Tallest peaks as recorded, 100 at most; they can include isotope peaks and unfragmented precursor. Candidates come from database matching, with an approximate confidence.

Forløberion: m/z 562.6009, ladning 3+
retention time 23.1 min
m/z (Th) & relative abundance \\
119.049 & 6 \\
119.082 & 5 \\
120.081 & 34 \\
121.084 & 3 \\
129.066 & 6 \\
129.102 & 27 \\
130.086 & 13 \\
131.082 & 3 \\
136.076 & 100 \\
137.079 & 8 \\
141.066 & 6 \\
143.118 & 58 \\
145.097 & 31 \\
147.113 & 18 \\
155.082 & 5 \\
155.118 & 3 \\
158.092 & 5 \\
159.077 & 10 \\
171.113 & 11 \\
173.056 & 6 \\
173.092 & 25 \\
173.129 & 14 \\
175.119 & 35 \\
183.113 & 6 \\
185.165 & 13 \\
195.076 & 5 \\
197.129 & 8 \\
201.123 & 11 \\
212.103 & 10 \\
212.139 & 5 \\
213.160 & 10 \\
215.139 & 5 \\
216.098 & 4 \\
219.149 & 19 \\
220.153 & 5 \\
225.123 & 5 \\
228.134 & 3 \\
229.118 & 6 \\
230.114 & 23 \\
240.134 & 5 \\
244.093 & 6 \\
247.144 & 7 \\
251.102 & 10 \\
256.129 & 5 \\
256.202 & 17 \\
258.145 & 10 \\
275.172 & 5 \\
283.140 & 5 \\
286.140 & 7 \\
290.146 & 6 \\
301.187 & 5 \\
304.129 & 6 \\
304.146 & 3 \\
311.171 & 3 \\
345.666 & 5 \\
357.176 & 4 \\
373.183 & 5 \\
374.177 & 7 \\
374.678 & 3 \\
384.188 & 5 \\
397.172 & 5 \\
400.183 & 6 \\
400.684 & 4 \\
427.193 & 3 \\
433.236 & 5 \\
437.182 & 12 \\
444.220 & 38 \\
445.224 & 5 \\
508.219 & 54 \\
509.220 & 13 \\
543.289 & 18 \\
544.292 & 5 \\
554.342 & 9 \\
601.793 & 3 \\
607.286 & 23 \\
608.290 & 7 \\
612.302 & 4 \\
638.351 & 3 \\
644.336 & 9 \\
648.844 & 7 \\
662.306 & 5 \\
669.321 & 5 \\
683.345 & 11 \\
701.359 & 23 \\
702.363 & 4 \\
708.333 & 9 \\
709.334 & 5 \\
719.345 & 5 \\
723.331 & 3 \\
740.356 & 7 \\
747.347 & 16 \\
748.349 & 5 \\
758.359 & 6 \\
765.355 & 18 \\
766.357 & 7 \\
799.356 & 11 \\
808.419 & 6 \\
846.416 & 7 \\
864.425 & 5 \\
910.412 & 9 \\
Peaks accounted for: 175.119 = y1, 290.146 = y2, 437.182 = y3, 508.219 = y4, 607.286 = y5, 304.146 = y5^2, 708.333 = y6, 765.355 = y7, 173.092 = b2, 158.092 = y1-17, 373.183 = y3-64, 444.220 = y4-64, 543.289 = y5-64, 644.336 = y6-64, 345.666 = y6-18^2, 701.359 = y7-64, 747.347 = y7-18, 374.177 = y7-18^2, 864.425 = y8-64, 910.412 = y8-18, 155.082 = b2-18, 256.129 = b3-18, 384.188 = b4-18, 612.302 = b6-18, 669.321 = b7-18, 740.356 = b8-18, 145.097 = a2, 240.134 = GTV-18 internal, 244.093 = DGA internal, 258.145 = GTV internal, 286.140 = LDG internal, 357.176 = QLD internal, 136.076 = immonium Y, 137.079 = immonium Y iso1, 374.678 = y7-18^2 iso1, 445.224 = y4-64 iso1, 509.220 = y4 iso1, 544.292 = y5-64 iso1, 608.290 = y5 iso1, 702.363 = y7-64 iso1, 709.334 = y6 iso1, 748.349 = y7-18 iso1, 766.357 = y7 iso1
Matches: {"TATQLDGAYGTVAM[Oxidation]DR": 0.99}
Modifications: oxidation on M14; Elemental formula: C69H112N20O27S; Monoisotopic mass: 1684.7726 Da; Precursor mass error: +4.9 ppm; Share of listed intensity explained: 53%; Cleavages seen: 8 of 15; Organism: Aliivibrio salmonicida; Measured neutral mass: 1684.781 Da

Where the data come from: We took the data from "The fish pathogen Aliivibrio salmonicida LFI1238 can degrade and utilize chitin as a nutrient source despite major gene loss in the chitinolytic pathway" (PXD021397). The sample was obtained from Aliivibrio salmonicida LFI1238. The study tests whether the fish pathogen Aliivibrio salmonicida LFI1238 can degrade and use chitin despite gene decay in its chitinolytic pathway. Proteomics was done on cultures grown on beta-chitin as the sole carbon source, split into supernatant, cell pellet and substrate-bound fractions, to detect the chitinase and lytic polysaccharide monooxygenases. Proteins were subjected to digestion with trypsin. Setup: Q Exactive, HCD.